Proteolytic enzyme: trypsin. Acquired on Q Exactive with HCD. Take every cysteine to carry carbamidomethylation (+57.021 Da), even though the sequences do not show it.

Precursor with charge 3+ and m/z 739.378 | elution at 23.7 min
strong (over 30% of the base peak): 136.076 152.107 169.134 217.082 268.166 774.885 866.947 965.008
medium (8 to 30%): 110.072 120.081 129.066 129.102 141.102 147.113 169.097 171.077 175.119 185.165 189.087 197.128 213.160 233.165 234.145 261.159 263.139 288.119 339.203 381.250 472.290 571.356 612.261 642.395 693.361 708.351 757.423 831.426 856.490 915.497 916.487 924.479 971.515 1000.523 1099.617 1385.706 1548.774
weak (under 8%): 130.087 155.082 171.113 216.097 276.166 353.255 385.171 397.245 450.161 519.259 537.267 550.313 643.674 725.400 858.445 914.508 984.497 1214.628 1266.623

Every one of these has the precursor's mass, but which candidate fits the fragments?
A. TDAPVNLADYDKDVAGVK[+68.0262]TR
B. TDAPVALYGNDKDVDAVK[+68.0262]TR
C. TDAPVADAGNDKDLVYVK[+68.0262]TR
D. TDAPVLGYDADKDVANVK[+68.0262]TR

Answer: B, TDAPVALYGNDKDVDAVK[+68.0262]TR. Matched fragment ions of the b and y series: 11 for A, 23 for B, 12 for C and 11 for D.

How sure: 0.99
Identified fragments: 136.076 imm. Y, 141.102 int AP-CO, 169.097 int AP, 169.134 int PV-CO, 171.113 int VA, 175.119 y1, 189.087 a2, 197.128 int PV, 217.082 b2, 268.166 int APV, 276.166 y2, 288.119 b3, 339.203 int APVA, 381.250 int PVAL, 385.171 b4, 397.245 int VK[+68.0262]T, 450.161 int YGND, 472.290 y3, 537.267 b6-H2O, 550.313 y9++, 571.356 y4, 642.395 y5, 643.674 y17+++, 693.361 y12++, 757.423 y6, 774.885 y13++, 831.426 b8, 856.490 y7, 858.445 y15-NH3++, 866.947 y15++, 916.487 y16++, 965.008 y17++, 971.515 y8, 1000.523 y18++, 1099.617 y9, 1214.628 y10, 1385.706 y12, 1548.774 y13